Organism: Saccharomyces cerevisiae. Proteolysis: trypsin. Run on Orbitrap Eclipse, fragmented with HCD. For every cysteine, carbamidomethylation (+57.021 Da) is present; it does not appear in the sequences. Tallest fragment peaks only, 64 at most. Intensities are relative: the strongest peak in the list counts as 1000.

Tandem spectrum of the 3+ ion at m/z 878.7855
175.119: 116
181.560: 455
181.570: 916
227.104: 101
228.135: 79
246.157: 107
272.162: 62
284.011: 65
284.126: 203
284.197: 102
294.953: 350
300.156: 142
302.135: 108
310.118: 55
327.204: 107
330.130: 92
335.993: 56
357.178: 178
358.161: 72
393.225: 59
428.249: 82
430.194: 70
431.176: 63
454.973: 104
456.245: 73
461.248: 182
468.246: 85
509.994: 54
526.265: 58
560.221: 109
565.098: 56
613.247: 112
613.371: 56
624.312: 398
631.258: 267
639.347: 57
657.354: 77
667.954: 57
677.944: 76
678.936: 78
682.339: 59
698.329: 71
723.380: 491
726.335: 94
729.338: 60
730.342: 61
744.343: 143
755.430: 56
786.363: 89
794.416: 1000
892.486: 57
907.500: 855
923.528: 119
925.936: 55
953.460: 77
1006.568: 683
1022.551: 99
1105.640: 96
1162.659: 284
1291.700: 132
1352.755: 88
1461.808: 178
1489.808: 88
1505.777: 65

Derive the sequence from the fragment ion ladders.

The 3+ precursor at m/z 878.7855 corresponds to a neutral mass of 2633.335 Da.

Here is the y series, read from the C-terminus and starting from water plus a proton (19.018):
y1 175.119: +156.101 = R
y2 246.157: +71.038 = A
y4 461.248: +215.091 = a gap that fits N + T, or Q + S (order open)
y5 624.312: +163.064 = Y
y6 723.380: +99.068 = V
y7 794.416: +71.036 = A
y8 907.500: +113.084 = L/I
y9 1006.568: +99.068 = V
y10 1105.640: +99.072 = V
y11 1162.659: +57.019 = G
y12 1291.700: +129.041 = E
y 1461.808: +170.108 = a gap that fits A + V, or G + L/I (order open)
Between the last y ion and the whole peptide (MH+): 1172.53 = a stretch of undetermined residues

b series, read from the N-terminus, starting from a proton (1.007):
b 302.135: +301.128 = a stretch of undetermined residues
b 431.176: +129.041 = E
b 560.221: +129.045 = E
b 631.258: +71.037 = A
b 744.343: +113.085 = L/I

Given the precursor mass, the b ion at 744.343 and the y ion at 1461.808 break bonds that are 429.20 apart: a stretch of undetermined residues

These steps get as far as [gap 301.128]EEAL[gap 429.20][gap 170.108]EGVVLAVY[gap 215.091]AR, leaving the gaps open. L is written for L/I.

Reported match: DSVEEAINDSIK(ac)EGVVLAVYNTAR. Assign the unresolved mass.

- DSV: calculated 301.127, observed 301.128
- NDSI: calculated 429.186, observed 429.20
- K(ac): calculated 170.106, observed 170.108
- NT: calculated 215.091, observed 215.091
Total: 2633.318 Da calculated, 2633.335 Da from the precursor.

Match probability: 0.99
Peak annotations: 175.119 y1+; 228.135 internal-IN; 246.157 y2+; 272.162 internal-K(ac)E-CO; 284.126 b3-H2O+; 284.197 internal-IK(ac); 300.156 internal-K(ac)E; 302.135 b3+; 330.130 internal-EEA; 357.178 internal-K(ac)EG; 358.161 internal-VEE; 430.194 internal-INDS; 431.176 b4+; 456.245 internal-K(ac)EGV; 461.248 y4+; 560.221 b5+; 613.247 b6-H2O+; 624.312 y5+; 631.258 b6+; 723.380 y6+; 726.335 b7-H2O+; 744.343 b7+; 794.416 y7+; 907.500 y8+; 1006.568 y9+; 1105.640 y10+; 1162.659 y11+; 1291.700 y12+; 1461.808 y13+